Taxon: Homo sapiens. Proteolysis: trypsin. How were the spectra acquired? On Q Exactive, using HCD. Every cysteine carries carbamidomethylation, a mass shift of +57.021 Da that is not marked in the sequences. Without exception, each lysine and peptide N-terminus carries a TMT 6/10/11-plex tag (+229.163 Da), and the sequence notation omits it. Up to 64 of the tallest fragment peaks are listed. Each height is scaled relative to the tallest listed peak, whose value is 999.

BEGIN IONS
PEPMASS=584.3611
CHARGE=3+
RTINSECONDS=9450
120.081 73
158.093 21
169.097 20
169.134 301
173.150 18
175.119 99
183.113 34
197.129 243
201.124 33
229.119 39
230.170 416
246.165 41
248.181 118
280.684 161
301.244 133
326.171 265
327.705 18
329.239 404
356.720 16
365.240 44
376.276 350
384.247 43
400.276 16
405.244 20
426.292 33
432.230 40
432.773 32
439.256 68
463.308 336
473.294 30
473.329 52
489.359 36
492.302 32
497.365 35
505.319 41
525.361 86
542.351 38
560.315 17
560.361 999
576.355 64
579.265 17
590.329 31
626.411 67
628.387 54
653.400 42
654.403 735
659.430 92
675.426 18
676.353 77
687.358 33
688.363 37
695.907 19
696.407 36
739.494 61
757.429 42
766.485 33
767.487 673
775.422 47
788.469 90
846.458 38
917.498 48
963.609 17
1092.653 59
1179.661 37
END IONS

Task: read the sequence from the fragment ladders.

The precursor is at m/z 584.3611, its charge is 3+, and its neutral mass is 1750.061 Da.

y-ion ladder, read starting at the C-terminus, from H2O plus a proton (19.018):
y1 376.276: +357.258 = K(+229.16)
y2 463.308: +87.032 = S
y3 560.361: +97.053 = P
y4 659.430: +99.069 = V
y5 788.469: +129.039 = E
Last y ion to MH+: 962.60 = a gap, left open

For the b series, read from the N-terminus and start from a proton (1.007):
b1 329.239: +328.232 = V with the terminal +229.16
b2 426.292: +97.053 = P
b3 525.361: +99.069 = V
b4 654.403: +129.042 = E
b5 767.487: +113.084 = L/I
b7 963.609: +196.122 = a mass that would fit P + V
b8 1092.653: +129.044 = E

That gives VPVEL[gap 196.122]EVPSK; these steps do not settle the rest. L stands for leucine or isoleucine, which have the same mass.

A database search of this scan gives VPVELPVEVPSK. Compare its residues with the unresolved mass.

196.122 Da is PV, whose residues add up to 196.121.
Calculated mass 1750.065 Da; observed 1750.061 Da.

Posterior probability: 0.99
Fragment assignments: 169.134 -> internal-PV-CO, 197.129 -> internal-PV, 201.124 -> internal-VE-CO, 229.119 -> internal-VE, 230.170 -> intact tag, 280.684 -> y3++, 301.244 -> a1, 326.171 -> internal-PVE, 329.239 -> b1, 376.276 -> y1, 426.292 -> b2, 439.256 -> internal-PVEL, 463.308 -> y2, 497.365 -> a3, 525.361 -> b3, 542.351 -> y3-H2O, 560.361 -> y3, 626.411 -> a4, 654.403 -> b4, 659.430 -> y4, 739.494 -> a5, 767.487 -> b5, 788.469 -> y5, 963.609 -> b7, 1092.653 -> b8